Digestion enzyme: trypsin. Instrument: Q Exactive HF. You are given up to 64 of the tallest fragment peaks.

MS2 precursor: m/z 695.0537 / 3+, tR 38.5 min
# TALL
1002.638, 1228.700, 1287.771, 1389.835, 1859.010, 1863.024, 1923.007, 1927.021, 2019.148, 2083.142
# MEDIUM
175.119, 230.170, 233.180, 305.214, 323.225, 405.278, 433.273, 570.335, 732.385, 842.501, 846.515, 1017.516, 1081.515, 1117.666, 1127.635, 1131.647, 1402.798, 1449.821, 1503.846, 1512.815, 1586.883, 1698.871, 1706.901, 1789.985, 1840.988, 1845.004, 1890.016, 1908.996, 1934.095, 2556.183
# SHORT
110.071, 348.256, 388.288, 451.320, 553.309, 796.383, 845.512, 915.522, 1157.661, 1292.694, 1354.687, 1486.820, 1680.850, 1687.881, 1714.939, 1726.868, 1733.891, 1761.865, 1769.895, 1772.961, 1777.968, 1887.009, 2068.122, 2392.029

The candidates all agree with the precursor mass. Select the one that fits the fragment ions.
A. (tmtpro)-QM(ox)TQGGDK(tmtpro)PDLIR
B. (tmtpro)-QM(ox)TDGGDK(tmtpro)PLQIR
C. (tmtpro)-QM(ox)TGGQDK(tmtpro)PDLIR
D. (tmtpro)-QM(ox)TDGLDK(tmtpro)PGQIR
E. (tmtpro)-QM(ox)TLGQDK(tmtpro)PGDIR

Final answer: D, (tmtpro)-QM(ox)TDGLDK(tmtpro)PGQIR. Matching the b and y ions to the spectrum gives 5 for A, 7 for B, 5 for C, 10 for D and 5 for E.

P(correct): 0.99
Annotation:
mz,ion
175.119,y1+
305.214,intact tag
405.278,a1+
433.273,b1+
553.309,y5-NH3+
570.335,y5+
732.385,b4-CH4SO+
796.383,b4+
1002.638,y6+
1017.516,b7-CH4SO+
1081.515,b7+
1117.666,y7+
1287.771,y9+
1402.798,y10+
1449.821,b8-CH4SO+
1486.820,y11-NH3+
1503.846,y11+
1586.883,y12-CH4SO+
2083.142,precursor+